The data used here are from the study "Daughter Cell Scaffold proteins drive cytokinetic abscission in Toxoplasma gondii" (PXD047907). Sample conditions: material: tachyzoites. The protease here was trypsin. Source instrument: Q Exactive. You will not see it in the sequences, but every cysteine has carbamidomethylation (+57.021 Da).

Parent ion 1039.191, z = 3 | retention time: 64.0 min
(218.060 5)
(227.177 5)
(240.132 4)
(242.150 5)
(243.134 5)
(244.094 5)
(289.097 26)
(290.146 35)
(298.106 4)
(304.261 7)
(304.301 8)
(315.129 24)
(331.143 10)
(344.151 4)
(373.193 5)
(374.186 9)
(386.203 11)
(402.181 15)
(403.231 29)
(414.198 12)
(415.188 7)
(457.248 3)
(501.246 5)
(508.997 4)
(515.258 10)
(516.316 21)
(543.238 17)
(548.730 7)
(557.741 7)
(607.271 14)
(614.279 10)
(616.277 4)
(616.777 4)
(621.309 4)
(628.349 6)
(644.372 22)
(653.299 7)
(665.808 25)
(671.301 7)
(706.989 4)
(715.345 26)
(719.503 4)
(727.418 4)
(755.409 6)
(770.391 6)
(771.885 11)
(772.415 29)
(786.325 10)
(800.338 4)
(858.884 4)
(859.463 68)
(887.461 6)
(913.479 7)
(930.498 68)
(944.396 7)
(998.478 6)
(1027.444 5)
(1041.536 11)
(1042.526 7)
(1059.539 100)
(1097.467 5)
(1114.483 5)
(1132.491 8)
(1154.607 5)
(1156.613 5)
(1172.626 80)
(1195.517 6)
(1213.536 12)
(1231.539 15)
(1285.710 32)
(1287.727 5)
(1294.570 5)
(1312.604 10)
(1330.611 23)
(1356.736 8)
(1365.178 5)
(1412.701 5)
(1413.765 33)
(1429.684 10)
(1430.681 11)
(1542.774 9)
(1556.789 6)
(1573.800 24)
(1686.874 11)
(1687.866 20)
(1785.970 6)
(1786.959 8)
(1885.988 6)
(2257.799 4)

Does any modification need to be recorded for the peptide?
No, there is none to report.

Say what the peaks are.
290.146 = y2 +DR | 403.231 = y3 +L | 516.316 = y4 +L | 644.372 = y5 +Q | 859.463 = y7 +SQ | 930.498 = y8 +A | 1059.539 = y9 +E | 1172.626 = y10 +L | 1285.710 = y11 +L | 1356.736 = y12 +A | 1413.765 = y13 +G | 1573.800 = y14 +C | 1686.874 = y15 +L | 1785.970 = y16 +V | 315.129 = b3 +AQD | 414.198 = b4 +V | 543.238 = b5 +E | 614.279 = b6 +A | 671.301 = b7 +G | 786.325 = b8 +D | 944.396 = b10 +GT | 1132.491 = b12 +TS | 1231.539 = b13 +V | 1330.611 = b14 +V | 1429.684 = b15 +V | 1542.774 = b16 +L | 386.203 = y3-NH3 | 755.409 = y6-NH3 | 913.479 = y8-NH3 | 1041.536 = y9-H2O | 1042.526 = y9-NH3 | 1154.607 = y10-H2O | 1556.789 = y14-NH3 | 1156.613 = y22-H2O 2+ | 298.106 = b3-NH3 | 1027.444 = b11-H2O | 1213.536 = b13-H2O | 1312.604 = b14-H2O | 218.060 = internal CG | 227.177 = internal LL | 242.150 = internal QL | 243.134 = internal LE | 244.094 = internal QD | 289.097 = internal CGA | 331.143 = internal LCG | 373.193 = internal VLC | 402.181 = internal LCGA | 1430.681 = b15 M+1 | 1687.866 = y15 M+1 | 1786.959 = y16 M+1

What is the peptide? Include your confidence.
AQDVEAGDGTTSVVVLCGALLEASQQLLDR (99%)

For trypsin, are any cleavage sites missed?
Zero missed sites.

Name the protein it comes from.
T-complex protein 1 subunit delta (TGGT1_272910, S7V3B1), residues 97 to 126.